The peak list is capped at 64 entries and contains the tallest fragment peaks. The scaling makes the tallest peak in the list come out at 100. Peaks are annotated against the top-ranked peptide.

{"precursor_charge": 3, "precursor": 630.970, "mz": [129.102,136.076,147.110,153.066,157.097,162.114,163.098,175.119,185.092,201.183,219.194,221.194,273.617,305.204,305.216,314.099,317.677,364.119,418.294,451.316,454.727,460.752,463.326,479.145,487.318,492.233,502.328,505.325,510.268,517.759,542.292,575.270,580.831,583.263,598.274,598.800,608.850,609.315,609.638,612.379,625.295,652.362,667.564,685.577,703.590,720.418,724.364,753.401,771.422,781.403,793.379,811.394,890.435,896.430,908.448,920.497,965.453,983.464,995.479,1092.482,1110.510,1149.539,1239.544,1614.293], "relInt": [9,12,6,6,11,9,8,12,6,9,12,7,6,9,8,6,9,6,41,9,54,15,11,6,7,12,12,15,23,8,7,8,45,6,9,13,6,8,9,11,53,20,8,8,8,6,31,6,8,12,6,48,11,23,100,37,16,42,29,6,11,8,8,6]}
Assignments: 175.12 = y1 +R, 510.27 = y4 +YTA, 625.30 = y5 +D, 724.36 = y6 +V, 811.39 = y7 +S, 908.45 = y8 +P, 454.73 = y8++, 995.48 = y9 +S, 1110.51 = y10 +D, 1239.54 = y11 +E, 418.29 = b1 +[+304.2054]-L, 505.33 = b2 +S, 652.36 = b3 +M[+15.9949], 781.40 = b4 +E, 896.43 = b5 +D, 983.46 = b6 +S, 793.38 = y7-H2O, 890.44 = y8-H2O, 1092.48 = y10-H2O, 487.32 = b2-H2O, 965.45 = b6-H2O, 1149.54 = b8-H2O, 753.40 = a4, 609.64 = prec-CH4SO+++, 157.10 = SP-CO internal, 185.09 = SP internal, 364.12 = SM[+15.9949]E internal, 479.15 = SM[+15.9949]ED internal, 136.08 = Y immonium, 305.22 = whole tag
Shortlist: {"[+304.2054]-LSM[+15.9949]EDSPSVDYTAR": "99%"}
Chemical formula: C72[13C]7H127N20[15N]O30S; Calculated mass: 1889.8984 Da; Share of listed intensity explained: 65%; Backbone bonds with an ion: 11 of 13; Measured neutral mass: 1889.888 Da

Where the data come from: Organism of origin: Phaeodactylum tricornutum. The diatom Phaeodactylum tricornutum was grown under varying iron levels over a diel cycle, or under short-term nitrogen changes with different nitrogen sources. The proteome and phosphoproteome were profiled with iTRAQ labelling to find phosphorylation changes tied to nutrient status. The sample: material: cells; fraction: fraction 4. Acquisition instrument: LTQ Orbitrap Velos.